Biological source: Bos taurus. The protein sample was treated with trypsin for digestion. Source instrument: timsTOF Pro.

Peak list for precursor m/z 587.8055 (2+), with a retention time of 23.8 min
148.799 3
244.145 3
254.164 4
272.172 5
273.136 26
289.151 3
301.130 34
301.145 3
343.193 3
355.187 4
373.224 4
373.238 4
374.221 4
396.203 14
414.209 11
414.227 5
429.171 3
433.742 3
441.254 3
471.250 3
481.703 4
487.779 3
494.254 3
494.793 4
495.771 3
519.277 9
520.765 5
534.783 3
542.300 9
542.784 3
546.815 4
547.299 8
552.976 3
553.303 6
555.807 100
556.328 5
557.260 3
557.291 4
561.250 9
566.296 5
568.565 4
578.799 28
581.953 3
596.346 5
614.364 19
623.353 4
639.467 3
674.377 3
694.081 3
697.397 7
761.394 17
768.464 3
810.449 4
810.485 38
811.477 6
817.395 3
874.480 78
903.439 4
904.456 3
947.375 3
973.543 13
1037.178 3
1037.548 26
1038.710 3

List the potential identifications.
HYLM(+15.99)LQTPR
Probability: 99%

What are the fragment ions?
272.172 -> y2; 273.136 -> a2; 301.130 -> b2; 373.224 -> y3; 396.203 -> b3-H2O; 519.277 -> y8 2+; 555.807 -> parent-CH4SO 2+; 561.250 -> b4; 578.799 -> parent-H2O 2+; 596.346 -> y5-H2O; 614.364 -> y5; 697.397 -> y6-CH4SO; 761.394 -> y6; 810.485 -> y7-CH4SO; 874.480 -> y7; 903.439 -> b7; 973.543 -> y8-CH4SO; 1037.548 -> y8

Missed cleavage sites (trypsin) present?
None were missed.

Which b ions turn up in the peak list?
b2, b4 and b7.